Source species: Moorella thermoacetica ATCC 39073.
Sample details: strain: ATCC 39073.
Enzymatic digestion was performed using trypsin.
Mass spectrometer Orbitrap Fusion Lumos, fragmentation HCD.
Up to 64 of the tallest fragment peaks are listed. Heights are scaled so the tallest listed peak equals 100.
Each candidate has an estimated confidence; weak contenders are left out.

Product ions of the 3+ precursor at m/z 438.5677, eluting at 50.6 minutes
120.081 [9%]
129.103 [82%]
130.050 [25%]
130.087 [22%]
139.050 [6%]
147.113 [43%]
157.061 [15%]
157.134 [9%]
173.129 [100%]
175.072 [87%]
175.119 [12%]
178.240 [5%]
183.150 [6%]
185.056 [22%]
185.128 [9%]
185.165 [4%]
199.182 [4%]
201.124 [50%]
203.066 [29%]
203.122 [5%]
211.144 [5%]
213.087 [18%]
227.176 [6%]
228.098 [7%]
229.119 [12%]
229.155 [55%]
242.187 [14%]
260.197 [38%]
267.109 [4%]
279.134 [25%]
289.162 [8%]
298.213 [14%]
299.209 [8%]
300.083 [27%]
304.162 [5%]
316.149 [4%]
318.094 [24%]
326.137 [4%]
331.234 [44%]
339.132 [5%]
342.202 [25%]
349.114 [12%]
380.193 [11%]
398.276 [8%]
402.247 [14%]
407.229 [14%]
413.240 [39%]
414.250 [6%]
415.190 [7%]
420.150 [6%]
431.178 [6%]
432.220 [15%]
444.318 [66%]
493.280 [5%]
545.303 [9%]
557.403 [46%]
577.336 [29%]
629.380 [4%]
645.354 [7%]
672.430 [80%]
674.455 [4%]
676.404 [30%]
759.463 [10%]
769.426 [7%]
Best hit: LEHIFELQER (high, 90%)
Calculated mass: 1312.6776 Da | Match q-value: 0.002
Matched peaks:
y1: 175.119
y2: 304.162
y3: 432.220
y4: 545.303
b3: 380.193
b4: 493.280
y3-NH3: 415.190
F immonium: 120.081
Probable second peptide in the scan: DSDILAIK/2 at m/z 437.75, with y1 147.113, b2 203.066, y2 260.197, b3 318.094, y3 331.234, b4 431.178, y4 444.318, y5 557.403, y6 672.430, y7 759.463